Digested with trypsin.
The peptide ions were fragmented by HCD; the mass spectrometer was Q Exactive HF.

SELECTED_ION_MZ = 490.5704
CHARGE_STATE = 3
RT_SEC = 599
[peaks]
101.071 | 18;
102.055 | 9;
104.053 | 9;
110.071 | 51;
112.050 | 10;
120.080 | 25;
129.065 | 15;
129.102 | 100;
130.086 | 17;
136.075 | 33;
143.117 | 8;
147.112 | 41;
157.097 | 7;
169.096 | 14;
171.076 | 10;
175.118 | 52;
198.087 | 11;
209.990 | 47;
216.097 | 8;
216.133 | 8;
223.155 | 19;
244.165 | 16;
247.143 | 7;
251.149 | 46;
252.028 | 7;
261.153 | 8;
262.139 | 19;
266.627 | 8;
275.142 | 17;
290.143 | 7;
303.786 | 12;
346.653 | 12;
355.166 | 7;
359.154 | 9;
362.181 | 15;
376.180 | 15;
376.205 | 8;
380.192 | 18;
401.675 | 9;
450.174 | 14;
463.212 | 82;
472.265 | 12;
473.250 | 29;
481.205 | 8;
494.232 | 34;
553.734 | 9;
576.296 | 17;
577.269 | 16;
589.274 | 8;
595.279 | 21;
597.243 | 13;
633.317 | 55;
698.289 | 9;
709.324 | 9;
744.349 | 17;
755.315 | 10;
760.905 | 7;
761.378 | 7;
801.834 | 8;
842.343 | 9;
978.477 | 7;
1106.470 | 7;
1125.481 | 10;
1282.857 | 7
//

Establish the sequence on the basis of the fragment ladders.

The neutral mass is 1468.689 Da for the 3+ precursor at m/z 490.5704.

The y series goes from the C-terminus, and its starting value is water plus a proton (19.018):
y1 147.112: +128.094 = K
y2 262.139: +115.027 = D
y3 376.180: +114.041 = N
y4 463.212: +87.032 = S
y5 576.296: +113.084 = L/I
y6 633.317: +57.021 = G
y7 761.378: +128.061 = Q
Taking the last y ion from MH+ leaves 708.32 = unidentified residues

The b ladder begins at 1.007 (a proton) and is read from the N-terminus:
b2 251.149: +250.142 = possibly H + L/I (order not shown)
b3 380.192: +129.043 = E
b4 494.232: +114.040 = N
b5 595.279: +101.047 = T
b6 709.324: +114.045 = N

From these steps alone: <gap 250.142>ENTNQGLSNDK. Mass does not tell L from I, so L stands for either.

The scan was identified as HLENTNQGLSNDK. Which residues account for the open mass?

HL weighs 250.143, for the gap of 250.142.
The peptide's calculated mass is 1468.691 Da.

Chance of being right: 0.99
Explained peaks:
ion	m/z
imm Q	101.071
imm E	102.055
imm H	110.071
y(1)-H2O	129.102
y(1)-NH3	130.086
y(1)	147.112
internal-NT-H2O	198.087
internal-NT	216.097
a(2)	223.155
b(2)	251.149
y(2)	262.139
b(6)-NH3 2+	346.653
b(6) 2+	355.166
y(3)-NH3	359.154
b(3)-H2O	362.181
y(3)	376.180
b(3)	380.192
y(4)	463.212
b(4)	494.232
y(5)	576.296
b(5)-H2O	577.269
b(5)	595.279
y(6)	633.317
b(6)	709.324
y(7)-NH3	744.349
y(7)	761.378